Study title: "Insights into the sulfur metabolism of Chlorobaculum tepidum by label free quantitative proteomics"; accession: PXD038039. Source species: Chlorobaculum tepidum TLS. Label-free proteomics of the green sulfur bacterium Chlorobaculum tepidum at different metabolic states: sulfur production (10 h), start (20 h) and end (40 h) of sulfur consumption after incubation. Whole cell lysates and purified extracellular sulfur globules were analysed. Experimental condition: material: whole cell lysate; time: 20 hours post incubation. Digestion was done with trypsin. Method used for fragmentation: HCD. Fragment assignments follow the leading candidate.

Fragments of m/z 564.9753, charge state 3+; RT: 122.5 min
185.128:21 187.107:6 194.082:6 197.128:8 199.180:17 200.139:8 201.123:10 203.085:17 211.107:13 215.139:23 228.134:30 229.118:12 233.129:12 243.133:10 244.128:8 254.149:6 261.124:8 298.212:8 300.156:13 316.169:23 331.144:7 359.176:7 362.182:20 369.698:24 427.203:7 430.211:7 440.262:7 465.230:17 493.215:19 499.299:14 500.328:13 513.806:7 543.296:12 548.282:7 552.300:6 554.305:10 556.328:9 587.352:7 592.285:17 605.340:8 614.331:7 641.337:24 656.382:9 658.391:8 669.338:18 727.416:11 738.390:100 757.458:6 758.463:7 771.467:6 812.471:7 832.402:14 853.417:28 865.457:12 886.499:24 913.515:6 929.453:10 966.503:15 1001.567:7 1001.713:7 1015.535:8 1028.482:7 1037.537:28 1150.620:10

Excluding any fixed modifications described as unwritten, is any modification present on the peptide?
No, none.

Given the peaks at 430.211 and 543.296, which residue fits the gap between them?
The difference is 113.085, which corresponds to leucine or isoleucine (L/I), residue mass 113.084.

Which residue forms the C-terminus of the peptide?
Lysine, K.

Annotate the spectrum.
| m/z | ion |
|---|---|
| 440.262 | y4 |
| 554.305 | y5 |
| 641.337 | y6 |
| 738.390 | y7 |
| 369.698 | y7++ |
| 853.417 | y8 |
| 966.503 | y9 |
| 1037.537 | y10 |
| 1150.620 | y11 |
| 228.134 | b2 |
| 359.176 | b3 |
| 430.211 | b4 |
| 543.296 | b5 |
| 656.382 | b6 |
| 727.416 | b7 |
| 211.107 | b2-NH3 |
| 200.139 | a2 |
| 298.212 | int. ALI |
| 300.156 | int. ALD |
| 316.169 | int. MAL |
| 331.144 | int. QMA |
| 493.215 | int. PSNGH |
| 592.285 | int. PSNGHV |

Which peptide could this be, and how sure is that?
VQMALIALDPSNGHVK [near certain]

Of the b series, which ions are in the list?
b2, b3, b4, b5, b6 and b7.